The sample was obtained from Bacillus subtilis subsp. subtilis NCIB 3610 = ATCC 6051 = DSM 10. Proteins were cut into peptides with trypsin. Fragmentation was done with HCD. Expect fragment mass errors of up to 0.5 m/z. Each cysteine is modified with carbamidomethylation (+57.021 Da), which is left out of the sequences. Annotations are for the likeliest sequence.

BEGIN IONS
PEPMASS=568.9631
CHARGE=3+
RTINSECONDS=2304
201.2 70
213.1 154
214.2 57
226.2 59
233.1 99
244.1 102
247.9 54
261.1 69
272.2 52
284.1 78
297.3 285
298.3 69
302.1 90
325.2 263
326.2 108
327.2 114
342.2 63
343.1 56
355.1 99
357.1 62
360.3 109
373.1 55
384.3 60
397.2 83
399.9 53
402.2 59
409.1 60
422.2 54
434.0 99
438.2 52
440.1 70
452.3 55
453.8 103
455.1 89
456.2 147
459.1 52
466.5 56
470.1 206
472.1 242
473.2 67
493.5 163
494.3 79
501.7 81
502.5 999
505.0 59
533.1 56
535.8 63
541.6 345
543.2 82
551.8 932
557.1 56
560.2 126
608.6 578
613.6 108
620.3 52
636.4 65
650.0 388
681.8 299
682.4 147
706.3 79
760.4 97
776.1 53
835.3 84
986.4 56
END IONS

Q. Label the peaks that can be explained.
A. 502.5 y8++, 551.8 y9++, 608.6 y10++, 681.8 y11++, 325.2 b4-H2O+, 472.1 b5-H2O+, 453.8 y7++, 244.1 b3+, 760.4 y13++, 455.1 y11+++, 397.2 y6++, 706.3 y5+, 473.2 b5-H2O+ M+1, 226.2 b3-H2O+

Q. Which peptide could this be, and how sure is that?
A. EGGVM(ox)IVPLSPDRYR
Probability: 0.99

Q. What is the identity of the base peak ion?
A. The m/z 502.5 peak is y8++, meaning the last 8 residues (PLSPDRYR), charge 2+.

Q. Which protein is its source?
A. Uncharacterized aromatic compound monooxygenase YhjG (yhjG, O07561), residues 203 to 217.

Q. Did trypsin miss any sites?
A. 1 missed: after R13.

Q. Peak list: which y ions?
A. y5, y6, y7, y8, y9, y10, y11 and y13.